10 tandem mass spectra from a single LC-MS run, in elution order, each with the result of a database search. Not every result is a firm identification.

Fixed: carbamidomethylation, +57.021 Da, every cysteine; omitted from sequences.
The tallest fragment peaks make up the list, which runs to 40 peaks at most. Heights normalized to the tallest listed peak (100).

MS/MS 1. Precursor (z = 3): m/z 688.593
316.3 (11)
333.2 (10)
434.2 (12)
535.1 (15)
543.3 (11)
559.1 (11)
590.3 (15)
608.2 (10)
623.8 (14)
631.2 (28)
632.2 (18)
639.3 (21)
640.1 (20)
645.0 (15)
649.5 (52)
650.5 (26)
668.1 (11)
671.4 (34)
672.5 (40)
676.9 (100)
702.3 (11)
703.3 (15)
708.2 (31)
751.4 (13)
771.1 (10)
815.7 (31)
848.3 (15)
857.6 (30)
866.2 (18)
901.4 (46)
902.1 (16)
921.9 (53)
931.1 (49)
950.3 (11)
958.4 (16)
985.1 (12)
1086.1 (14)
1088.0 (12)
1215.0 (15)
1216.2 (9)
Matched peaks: y3+ = 333.2, y4+ = 434.2, y5+ = 535.1, y6+ = 649.5, b9+ = 1086.1, b10++ = 608.2, b11++ = 672.5, b12++ = 708.2, b14++ = 815.7, b15++ = 866.2, b16++ = 931.1, y6-H2O+ = 631.2, y7-H2O+ = 702.3, y7-NH3+ = 703.3, y16-H2O++ = 901.4, b10-H3PO4++ = 559.1, b11-H3PO4++ = 623.8, b16-H2O++ = 921.9, b17-H2O++ = 950.3, y6+ 13C = 650.5
Peptide: MLGEDS[+79.9663]DEEEEANTTEGK
Posterior probability: 0.90
Also possible: none

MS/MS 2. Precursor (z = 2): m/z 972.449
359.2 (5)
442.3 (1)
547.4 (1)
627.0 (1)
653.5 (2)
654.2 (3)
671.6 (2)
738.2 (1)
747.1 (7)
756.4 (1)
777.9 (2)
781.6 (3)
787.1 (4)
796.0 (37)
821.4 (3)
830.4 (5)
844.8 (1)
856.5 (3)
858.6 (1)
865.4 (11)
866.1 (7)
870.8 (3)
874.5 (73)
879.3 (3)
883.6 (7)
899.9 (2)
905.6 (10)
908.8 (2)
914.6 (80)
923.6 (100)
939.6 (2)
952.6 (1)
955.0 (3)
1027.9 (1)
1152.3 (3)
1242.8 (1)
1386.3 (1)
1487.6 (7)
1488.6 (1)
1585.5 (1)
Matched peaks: y3+ = 359.2, y13++ = 796.0, y14++ = 879.3, y4-H3PO4+ = 442.3, y13-H3PO4++ = 747.1, y13-H2O++ = 787.1, y14-H3PO4++ = 830.4, b12-H3PO4++ = 654.2, b13-H3PO4+ = 1487.6, a8+ = 865.4, precursor-H3PO4++ = 923.6, b13-H3PO4+ 13C = 1488.6
Peptide: VSS[+79.9663]PVLETVQQRT[+79.9663]PSR
Posterior probability: 0.80
Also possible: none

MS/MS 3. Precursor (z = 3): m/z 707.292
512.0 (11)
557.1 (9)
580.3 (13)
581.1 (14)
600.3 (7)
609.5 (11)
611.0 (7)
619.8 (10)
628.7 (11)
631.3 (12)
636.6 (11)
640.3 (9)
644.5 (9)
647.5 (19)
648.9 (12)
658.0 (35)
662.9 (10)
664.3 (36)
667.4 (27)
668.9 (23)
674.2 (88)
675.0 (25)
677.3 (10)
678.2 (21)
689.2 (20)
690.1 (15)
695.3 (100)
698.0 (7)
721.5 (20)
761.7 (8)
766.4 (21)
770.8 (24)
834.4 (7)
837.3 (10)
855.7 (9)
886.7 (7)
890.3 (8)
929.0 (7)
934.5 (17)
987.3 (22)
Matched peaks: y6+ = 580.3, y7+ = 667.4, y8+ = 766.4, y15++ = 721.5, y17++ = 886.7, b14++ = 770.8, b19++ = 987.3, b5-H3PO4+ = 581.1, b12-H3PO4++ = 628.7, b12-H2O++ = 668.9, b14-H2O++ = 761.7
Peptide: SFNYS[+79.9663]PSSSTSEVSSTSASK
Posterior probability: 0.60
Also possible: SFNYSPSS[+79.9663]STSEVSSTSASK, 0.05; S[+79.9663]FNYSPSSSTSEVSSTSASK, 0.05; SFNYSPSSS[+79.9663]TSEVSSTSASK, 0.05
The doubt is over which residue is modified.

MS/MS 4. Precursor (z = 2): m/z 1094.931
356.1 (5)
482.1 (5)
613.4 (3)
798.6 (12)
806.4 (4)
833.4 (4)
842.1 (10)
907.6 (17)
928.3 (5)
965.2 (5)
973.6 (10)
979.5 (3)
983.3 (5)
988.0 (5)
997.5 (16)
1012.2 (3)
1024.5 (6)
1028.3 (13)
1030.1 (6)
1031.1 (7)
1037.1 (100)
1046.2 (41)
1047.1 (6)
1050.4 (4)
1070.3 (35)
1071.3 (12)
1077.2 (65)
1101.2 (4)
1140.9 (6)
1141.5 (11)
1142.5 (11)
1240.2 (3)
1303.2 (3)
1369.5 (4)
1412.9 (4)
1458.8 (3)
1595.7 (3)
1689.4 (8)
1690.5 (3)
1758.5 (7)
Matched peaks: y4+ = 482.1, y7+ = 806.4, y9+ = 1070.3, y10+ = 1141.5, y12+ = 1369.5, y14+ = 1595.7, y14++ = 798.6, y15++ = 842.1, y16++ = 907.6, y17++ = 965.2, y11-H3PO4+ = 1142.5, precursor-H3PO4++ = 1046.2, y9+ 13C = 1071.3
Peptide: EMDMSPEEVAPS[+79.9663]PRAS[+79.9663]PAK
Posterior probability: 0.90
Also possible: none

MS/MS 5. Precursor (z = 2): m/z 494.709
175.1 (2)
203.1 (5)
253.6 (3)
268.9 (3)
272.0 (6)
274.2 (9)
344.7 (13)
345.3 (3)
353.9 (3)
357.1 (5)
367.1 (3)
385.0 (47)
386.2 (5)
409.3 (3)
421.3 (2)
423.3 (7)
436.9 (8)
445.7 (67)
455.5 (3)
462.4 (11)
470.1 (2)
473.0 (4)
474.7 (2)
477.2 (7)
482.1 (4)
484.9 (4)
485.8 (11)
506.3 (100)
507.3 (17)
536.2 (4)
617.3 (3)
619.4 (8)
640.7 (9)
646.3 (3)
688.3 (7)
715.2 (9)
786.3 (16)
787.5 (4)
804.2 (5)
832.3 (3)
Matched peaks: y3+ = 409.3, y4+ = 506.3, y4++ = 253.6, y5+ = 619.4, y6+ = 786.3, b2+ = 203.1, y6-H3PO4+ = 688.3, y6-H3PO4++ = 344.7, b3-H3PO4+ = 272.0, b4-H3PO4+ = 385.0, b5-H3PO4+ = 482.1, precursor-H3PO4++ = 445.7, precursor-H2O++ = 485.8, b4-H3PO4+ 13C = 386.2, y4+ 13C = 507.3
Peptide: SDS[+79.9663]LPSFR
Posterior probability: 0.99
Also possible: none

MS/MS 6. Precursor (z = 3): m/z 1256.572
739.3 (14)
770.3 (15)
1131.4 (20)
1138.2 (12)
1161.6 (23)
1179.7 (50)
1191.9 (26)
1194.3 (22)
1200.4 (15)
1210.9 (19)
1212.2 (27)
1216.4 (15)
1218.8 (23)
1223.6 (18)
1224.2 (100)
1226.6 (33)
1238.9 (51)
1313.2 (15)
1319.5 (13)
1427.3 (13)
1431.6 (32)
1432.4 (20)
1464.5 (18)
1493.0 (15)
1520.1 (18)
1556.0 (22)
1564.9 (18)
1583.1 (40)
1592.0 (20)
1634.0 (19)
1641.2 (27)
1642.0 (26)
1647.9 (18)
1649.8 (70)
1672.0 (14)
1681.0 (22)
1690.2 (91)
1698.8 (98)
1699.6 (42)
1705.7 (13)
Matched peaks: none
Peptide: no peptide assigned

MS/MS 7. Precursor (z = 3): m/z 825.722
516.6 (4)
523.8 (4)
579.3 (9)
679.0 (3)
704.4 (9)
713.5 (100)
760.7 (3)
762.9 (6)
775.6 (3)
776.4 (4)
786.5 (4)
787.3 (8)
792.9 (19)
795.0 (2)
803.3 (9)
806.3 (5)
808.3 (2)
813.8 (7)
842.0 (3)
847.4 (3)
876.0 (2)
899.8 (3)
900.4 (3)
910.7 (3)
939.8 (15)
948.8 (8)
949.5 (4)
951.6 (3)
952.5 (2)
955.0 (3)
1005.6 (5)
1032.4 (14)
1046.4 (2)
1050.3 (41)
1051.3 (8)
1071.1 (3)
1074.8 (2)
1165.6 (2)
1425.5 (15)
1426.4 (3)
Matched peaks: y5+ = 579.3, y8+ = 949.5, y9+ = 1046.4, y9++ = 523.8, y12+ = 1425.5, y12++ = 713.5, y13++ = 762.9, y14++ = 806.3, y15++ = 842.0, y17++ = 955.0, b10+ = 1050.3, b19++ = 1071.1, y7-NH3+ = 803.3, y12-H2O++ = 704.4, b10-H2O+ = 1032.4, b17-H3PO4++ = 899.8, b17-H2O++ = 939.8, b10+ 13C = 1051.3, y12+ 13C = 1426.4
Peptide: SAVKT[+79.9663]PEASVPTT[+79.9663]PELQPFTSK
Posterior probability: 0.45
Also possible: S[+79.9663]AVKTPEASVPTT[+79.9663]PELQPFTSK, 0.30; SAVKT[+79.9663]PEASVPT[+79.9663]TPELQPFTSK, 0.10; S[+79.9663]AVKTPEASVPT[+79.9663]TPELQPFTSK, 0.05
The doubt is over which residue is modified.

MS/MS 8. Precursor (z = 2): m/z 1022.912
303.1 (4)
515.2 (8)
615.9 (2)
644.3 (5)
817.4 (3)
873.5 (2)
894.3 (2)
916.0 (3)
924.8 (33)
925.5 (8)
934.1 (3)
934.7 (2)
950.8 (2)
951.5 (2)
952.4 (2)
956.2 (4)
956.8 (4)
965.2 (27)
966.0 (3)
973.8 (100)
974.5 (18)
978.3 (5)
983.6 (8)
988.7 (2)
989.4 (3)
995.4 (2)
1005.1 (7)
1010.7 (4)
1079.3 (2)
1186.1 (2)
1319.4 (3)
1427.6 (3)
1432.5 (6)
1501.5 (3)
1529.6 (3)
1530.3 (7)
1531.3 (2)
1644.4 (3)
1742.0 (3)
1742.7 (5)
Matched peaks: y2+ = 303.1, y5+ = 644.3, y7+ = 894.3, y10+ = 1319.4, b12+ = 1530.3, b14+ = 1742.7, y12-H3PO4+ = 1501.5, y14-H3PO4++ = 873.5, y15-H2O++ = 956.8, b8-NH3+ = 1005.1, b13-H3PO4+ = 1529.6, b14-H3PO4+ = 1644.4, y4+ or b5-H3PO4+ = 515.2, precursor-H3PO4++ = 973.8, b12+ 13C = 1531.3
Peptide: NSLMS[+79.9663]LS[+79.9663]EEHLEPDQR
Posterior probability: 0.65
Also possible: NS[+79.9663]LMSLS[+79.9663]EEHLEPDQR, 0.20; NS[+79.9663]LMS[+79.9663]LSEEHLEPDQR, 0.15
The doubt is over which residue is modified.

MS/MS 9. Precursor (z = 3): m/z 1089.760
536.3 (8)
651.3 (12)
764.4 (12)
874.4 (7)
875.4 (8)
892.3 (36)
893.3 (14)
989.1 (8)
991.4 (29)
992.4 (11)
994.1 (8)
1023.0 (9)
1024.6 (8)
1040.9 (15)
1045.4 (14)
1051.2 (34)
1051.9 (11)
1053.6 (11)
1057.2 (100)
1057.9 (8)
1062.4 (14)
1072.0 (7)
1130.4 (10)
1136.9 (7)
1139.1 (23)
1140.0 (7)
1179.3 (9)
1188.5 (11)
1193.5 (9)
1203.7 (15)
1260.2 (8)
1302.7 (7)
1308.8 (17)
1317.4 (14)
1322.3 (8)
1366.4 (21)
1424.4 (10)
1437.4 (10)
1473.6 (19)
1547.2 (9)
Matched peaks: y4+ = 536.3, y5+ = 651.3, y6+ = 764.4, y7+ = 892.3, y8+ = 991.4, y9+ = 1062.4, y10+ = 1193.5, y17++ = 1024.6, b20++ = 1188.5, b22++ = 1308.8, b23++ = 1366.4, b25++ = 1473.6, b26++ = 1547.2, y7-H2O+ = 874.4, y7-NH3+ = 875.4, y9-NH3+ = 1045.4, b17-H3PO4++ = 989.1, b21-H3PO4++ = 1203.7, b22-H3PO4++ = 1260.2, b23-H3PO4++ = 1317.4, b19++ or b20-H3PO4++ = 1139.1, b20-H2O++ or y19++ = 1179.3, b24++ or b25-H3PO4++ = 1424.4, precursor-H3PO4+++ = 1057.2, y7+ 13C = 893.3, y8+ 13C = 992.4
Peptide: SECSQASCT[+79.9663]ESKS[+79.9663]EVDEMAVQLDDVFR
Posterior probability: 0.15
Also possible: SECSQASCTES[+79.9663]KS[+79.9663]EVDEMAVQLDDVFR, 0.15; SECSQASCT[+79.9663]ES[+79.9663]KSEVDEMAVQLDDVFR, 0.15; SECS[+79.9663]QAS[+79.9663]CTESKSEVDEMAVQLDDVFR, 0.05
The doubt is over which residue is modified.

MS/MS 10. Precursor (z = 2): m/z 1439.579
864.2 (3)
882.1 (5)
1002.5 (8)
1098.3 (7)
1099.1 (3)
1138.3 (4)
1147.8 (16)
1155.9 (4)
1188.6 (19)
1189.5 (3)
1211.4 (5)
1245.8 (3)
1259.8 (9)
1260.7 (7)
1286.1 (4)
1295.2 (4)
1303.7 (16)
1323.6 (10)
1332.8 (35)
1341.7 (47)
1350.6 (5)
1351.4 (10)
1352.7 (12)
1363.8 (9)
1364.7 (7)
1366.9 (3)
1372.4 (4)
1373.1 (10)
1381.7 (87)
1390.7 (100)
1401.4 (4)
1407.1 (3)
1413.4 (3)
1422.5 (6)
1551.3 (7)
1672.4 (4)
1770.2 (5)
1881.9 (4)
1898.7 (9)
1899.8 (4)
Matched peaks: y8+ = 1002.5, y9+ = 1188.6, y10+ = 1351.4, y11+ = 1422.5, y15+ = 1898.7, y18++ = 1147.8, y19-H3PO4++ = 1155.9, y20-H2O++ = 1259.8, b8-H3PO4+ = 882.1, b10-H3PO4+ = 1098.3, b14-H2O+ = 1672.4, y21-H3PO4++ or b22-H3PO4++ = 1303.7, y21++ or b22++ = 1352.7, precursor-H3PO4++ = 1390.7, y9+ 13C = 1189.5, y15+ 13C = 1899.8
Peptide: SSS[+79.9663]QDS[+79.9663]LDESMEAYWTELENIKR
Posterior probability: 0.55
Also possible: S[+79.9663]SSQDS[+79.9663]LDESMEAYWTELENIKR, 0.10; SS[+79.9663]SQDS[+79.9663]LDESMEAYWTELENIKR, 0.10; SSS[+79.9663]QDSLDES[+79.9663]MEAYWTELENIKR, 0.05
The doubt is over which residue is modified.

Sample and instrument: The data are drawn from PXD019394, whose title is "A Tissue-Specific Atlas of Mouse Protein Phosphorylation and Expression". Sample origin: Mus musculus. Tissue protein extracts separated by SDS-PAGE (65 µg), gel slices digested in-gel with trypsin; phosphopeptides enriched by SCX fractionation and IMAC; LC-MS/MS on LTQ-Velos-Orbitrap. The protease used was trypsin. Fragmentation mode: CID. Fragments were measured at unit resolution, so match them within 0.5 m/z.